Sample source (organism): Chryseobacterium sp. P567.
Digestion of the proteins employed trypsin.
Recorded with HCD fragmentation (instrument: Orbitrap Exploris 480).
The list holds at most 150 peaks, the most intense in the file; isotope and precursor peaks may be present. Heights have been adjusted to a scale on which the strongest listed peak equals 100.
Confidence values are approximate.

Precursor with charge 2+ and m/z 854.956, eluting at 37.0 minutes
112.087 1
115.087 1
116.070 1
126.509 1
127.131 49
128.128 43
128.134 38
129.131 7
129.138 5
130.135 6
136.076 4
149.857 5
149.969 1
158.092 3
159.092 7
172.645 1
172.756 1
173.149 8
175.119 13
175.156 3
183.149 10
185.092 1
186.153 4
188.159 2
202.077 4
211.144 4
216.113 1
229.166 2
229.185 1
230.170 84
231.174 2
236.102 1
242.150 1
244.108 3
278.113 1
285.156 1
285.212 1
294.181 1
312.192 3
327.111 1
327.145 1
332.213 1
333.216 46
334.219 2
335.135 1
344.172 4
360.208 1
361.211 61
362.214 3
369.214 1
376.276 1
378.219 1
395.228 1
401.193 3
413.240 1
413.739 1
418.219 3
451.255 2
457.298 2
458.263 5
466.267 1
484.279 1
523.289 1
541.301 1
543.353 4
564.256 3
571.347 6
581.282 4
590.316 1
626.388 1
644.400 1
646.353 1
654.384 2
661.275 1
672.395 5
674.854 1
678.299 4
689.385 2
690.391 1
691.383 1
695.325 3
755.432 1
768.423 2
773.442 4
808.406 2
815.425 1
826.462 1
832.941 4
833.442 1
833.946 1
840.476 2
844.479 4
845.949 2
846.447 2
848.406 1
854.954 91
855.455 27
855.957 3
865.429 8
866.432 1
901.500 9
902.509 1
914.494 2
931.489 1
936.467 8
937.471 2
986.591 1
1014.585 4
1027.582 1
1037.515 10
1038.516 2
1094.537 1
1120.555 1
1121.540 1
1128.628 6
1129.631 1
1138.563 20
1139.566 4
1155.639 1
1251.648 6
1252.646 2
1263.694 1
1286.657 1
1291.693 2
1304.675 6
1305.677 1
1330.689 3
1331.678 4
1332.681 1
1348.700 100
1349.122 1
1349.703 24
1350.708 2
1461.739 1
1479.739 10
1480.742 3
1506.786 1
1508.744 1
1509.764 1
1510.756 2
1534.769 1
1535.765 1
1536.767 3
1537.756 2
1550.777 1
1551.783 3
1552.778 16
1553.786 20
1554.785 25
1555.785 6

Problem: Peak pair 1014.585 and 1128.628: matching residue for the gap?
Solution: Taking the difference yields 114.043, in agreement with asparagine (N), residue mass 114.043.

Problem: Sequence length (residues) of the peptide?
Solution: Peptide length = 13 residues.

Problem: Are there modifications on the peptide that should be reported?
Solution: Modified: yes (a TMT 6/10/11-plex tag on the N-terminus).

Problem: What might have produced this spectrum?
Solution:
1. (tmt)-MPITTAGLNYGWR (confidence 0.99)

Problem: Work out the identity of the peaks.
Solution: 112.087 = immonium R-NH3, 127.131 = reporter ion, 128.128 = reporter ion, 128.134 = reporter ion, 129.131 = reporter ion, 129.138 = reporter ion, 130.135 = reporter ion, 136.076 = immonium Y, 158.092 = y1-NH3+, 159.092 = immonium W, 175.119 = y1+, 183.149 = internal PI-CO, 211.144 = internal PI, 216.113 = internal GW-CO, 230.170 = tag ion, 231.174 = tag ion iso1, 242.150 = internal AGL, 244.108 = internal GW, 278.113 = internal NY, 285.156 = internal GLN, 294.181 = internal PIT-H2O, 312.192 = internal PIT, 333.216 = a1+, 334.219 = a1+ iso1, 335.135 = internal NYG, 344.172 = y2-NH3+, 361.211 = b1+, 362.214 = b1+ iso1, 401.193 = y3-NH3+, 413.240 = internal PITT, 418.219 = y3+, 458.263 = b2+, 484.279 = internal PITTA, 541.301 = internal PITTAG, 543.353 = a3+, 564.256 = y4-NH3+, 571.347 = b3+, 581.282 = y4+, 644.400 = a4+, 654.384 = b4-H2O+, 672.395 = b4+, 674.854 = y12++, 678.299 = y5-NH3+, 695.325 = y5+, 755.432 = b5-H2O+, 773.442 = b5+, 808.406 = y6+, 826.462 = b6-H2O+, 844.479 = b6+, 845.949 = precursor-H2O++, 846.447 = precursor-H2O++ iso1, 848.406 = y7-NH3+, 854.954 = precursor++, 855.455 = precursor++ iso1, 855.957 = precursor++ iso2, 865.429 = y7+, 866.432 = y7+ iso1, 901.500 = b7+, 902.509 = b7+ iso1, 936.467 = y8+, 937.471 = y8+ iso1, 986.591 = a8+, 1014.585 = b8+, 1037.515 = y9+, 1038.516 = y9+ iso1, 1120.555 = y10-H2O+, 1121.540 = y10-NH3+, 1128.628 = b9+, 1129.631 = b9+ iso1, 1138.563 = y10+, 1139.566 = y10+ iso1, 1251.648 = y11+, 1252.646 = y11+ iso1, 1263.694 = a10+, 1291.693 = b10+, 1331.678 = b11-NH3+, 1332.681 = b11-NH3+ iso1, 1348.700 = b11+, 1349.703 = b11+ iso1, 1350.708 = b11+ iso2

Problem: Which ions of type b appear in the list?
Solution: b1, b2, b3, b4, b5, b6, b7, b8, b9, b10 and b11.

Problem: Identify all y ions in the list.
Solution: y1, y3, y4, y5, y6, y7, y8, y9, y10, y11 and y12.

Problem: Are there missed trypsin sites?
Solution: No missed sites.

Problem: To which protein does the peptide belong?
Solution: T9SS type A sorting domain-containing protein (EU348_09575, A0A411DM95, Chryseobacterium indologenes), residues 247 to 259.